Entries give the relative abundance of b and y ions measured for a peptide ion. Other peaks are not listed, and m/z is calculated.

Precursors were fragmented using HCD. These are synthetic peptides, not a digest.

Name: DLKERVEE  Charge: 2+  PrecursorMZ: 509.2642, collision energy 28
148.060 8 y1
229.118 12 b2
277.103 2 y2
321.682 4 b5^2
357.213 3 b3
371.216 2 b6^2
376.171 1 y3
395.209 72 y6^2
435.738 26 b7^2
451.751 100 y7^2
486.256 5 b4
532.273 12 y4
642.357 9 b5
661.315 64 y5
741.425 6 b6
789.410 63 y6
870.468 8 b7
902.494 2 y7

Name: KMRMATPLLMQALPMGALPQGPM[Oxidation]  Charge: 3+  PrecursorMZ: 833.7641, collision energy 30
166.053 10 y1
263.106 70 y2
320.127 69 y3
416.244 2 b3
448.186 4 y4
465.257 6 b8^2
521.799 17 b9^2
545.239 100 y5
587.319 9 b10^2
618.321 2 b5
651.348 18 b11^2
658.323 5 y6
686.867 33 b12^2
719.369 5 b6
743.409 16 b13^2
786.381 1 y8
791.935 1 b14^2
857.455 1 b15^2
885.966 3 b16^2
921.485 9 b17^2
929.506 5 b8
978.027 9 b18^2
1014.475 17 y10
1042.590 7 b9
1090.582 2 b20^2
1119.093 2 b21^2
1127.559 1 y11
1173.630 4 b10
1301.689 2 b11
1372.726 4 b12
1485.810 10 b13

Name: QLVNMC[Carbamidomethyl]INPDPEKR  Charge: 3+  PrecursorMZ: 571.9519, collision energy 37
175.119 17 y1
242.150 8 b2
265.158 7 y4^2
303.214 21 y2
341.218 4 b3
371.198 8 y6^2
428.220 4 y7^2
432.257 2 y3
455.261 4 b4
529.309 100 y4
564.777 3 y9^2
586.302 3 b5
630.297 2 y10^2
644.336 7 y5
687.319 1 y11^2
741.389 40 y6
855.432 25 y7
968.516 11 y8
1128.547 5 y9

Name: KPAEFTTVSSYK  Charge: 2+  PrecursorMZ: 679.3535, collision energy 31
147.113 59 y1
226.155 36 b2
297.192 11 b3
310.176 23 y2
397.208 16 y3
426.235 6 b4
484.240 37 y4
583.309 10 y5
606.301 7 b11^2
615.306 77 y11^2
684.356 17 y6
775.398 8 b7
785.404 28 y7
874.467 11 b8
932.472 46 y8
1048.531 12 b10
1061.515 53 y9
1132.552 70 y10
1211.594 22 b11
1229.605 100 y11